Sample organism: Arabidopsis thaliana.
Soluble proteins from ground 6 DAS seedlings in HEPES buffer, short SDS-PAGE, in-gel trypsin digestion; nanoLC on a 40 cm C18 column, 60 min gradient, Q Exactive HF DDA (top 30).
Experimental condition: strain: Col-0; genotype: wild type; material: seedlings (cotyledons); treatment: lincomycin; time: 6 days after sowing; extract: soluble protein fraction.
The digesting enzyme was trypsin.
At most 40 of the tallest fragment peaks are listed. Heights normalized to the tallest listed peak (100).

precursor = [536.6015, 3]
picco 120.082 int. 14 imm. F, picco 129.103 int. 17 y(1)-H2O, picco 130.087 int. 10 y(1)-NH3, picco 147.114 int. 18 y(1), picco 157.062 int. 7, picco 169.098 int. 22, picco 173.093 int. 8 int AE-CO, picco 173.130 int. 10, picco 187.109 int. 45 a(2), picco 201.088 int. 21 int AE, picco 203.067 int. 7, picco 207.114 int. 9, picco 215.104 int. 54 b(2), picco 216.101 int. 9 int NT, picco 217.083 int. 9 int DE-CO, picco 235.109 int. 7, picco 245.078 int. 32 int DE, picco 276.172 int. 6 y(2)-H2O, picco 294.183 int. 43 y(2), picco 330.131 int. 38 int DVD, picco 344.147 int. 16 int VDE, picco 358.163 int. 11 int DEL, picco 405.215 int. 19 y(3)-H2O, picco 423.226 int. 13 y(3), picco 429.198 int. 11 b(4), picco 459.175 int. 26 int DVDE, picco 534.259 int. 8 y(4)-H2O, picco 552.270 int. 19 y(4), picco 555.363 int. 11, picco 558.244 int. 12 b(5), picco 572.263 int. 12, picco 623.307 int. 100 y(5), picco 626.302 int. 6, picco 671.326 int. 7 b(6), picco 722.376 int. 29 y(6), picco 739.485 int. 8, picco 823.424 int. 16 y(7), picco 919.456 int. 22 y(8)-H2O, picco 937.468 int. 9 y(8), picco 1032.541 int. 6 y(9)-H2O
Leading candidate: VDVDELNTVAEEFK (99%)
Mods: none | Precursor mass error: +6.2 ppm | Share of listed intensity explained: 87% | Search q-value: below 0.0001 | Precursor neutral mass: 1606.783 Da